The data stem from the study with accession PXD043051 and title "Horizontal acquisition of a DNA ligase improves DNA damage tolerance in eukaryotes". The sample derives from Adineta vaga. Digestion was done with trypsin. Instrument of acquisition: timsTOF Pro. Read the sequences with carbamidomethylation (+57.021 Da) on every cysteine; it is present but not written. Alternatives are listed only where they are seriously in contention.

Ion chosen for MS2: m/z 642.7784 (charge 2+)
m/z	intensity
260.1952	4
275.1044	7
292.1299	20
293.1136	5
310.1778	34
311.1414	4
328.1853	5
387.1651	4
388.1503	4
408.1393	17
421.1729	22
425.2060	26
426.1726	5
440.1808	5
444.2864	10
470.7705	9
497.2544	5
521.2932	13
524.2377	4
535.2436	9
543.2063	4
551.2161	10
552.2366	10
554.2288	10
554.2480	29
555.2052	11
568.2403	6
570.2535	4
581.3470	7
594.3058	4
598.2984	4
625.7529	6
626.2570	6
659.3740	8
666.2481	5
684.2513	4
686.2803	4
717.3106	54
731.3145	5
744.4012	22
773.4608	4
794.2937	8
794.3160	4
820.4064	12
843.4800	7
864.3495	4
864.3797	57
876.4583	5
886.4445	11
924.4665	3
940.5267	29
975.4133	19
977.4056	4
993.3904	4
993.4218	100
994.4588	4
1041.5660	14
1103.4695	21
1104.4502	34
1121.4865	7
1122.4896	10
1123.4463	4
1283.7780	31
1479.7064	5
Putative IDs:
* YQEFYEDYK, probability 99%
Modifications: none | Elemental formula: C61H77N11O20 | Backbone bonds with an ion: 7 of 8 | Measured neutral mass: 1283.542 Da
Explained peaks:
m/z 275.1044: b2-NH3
m/z 292.1299: b2
m/z 293.1136: internal YE
m/z 310.1778: y2
m/z 311.1414: internal FY
m/z 408.1393: internal YED
m/z 421.1729: b3
m/z 425.2060: y3
m/z 440.1808: internal EFY
m/z 551.2161: b4-NH3
m/z 552.2366: y8-H2O 2+
m/z 554.2480: y4
m/z 568.2403: b4
m/z 717.3106: y5
m/z 864.3797: y6
m/z 975.4133: y7-H2O
m/z 993.4218: y7
m/z 1103.4695: y8-H2O
m/z 1104.4502: y8-NH3
m/z 1121.4865: y8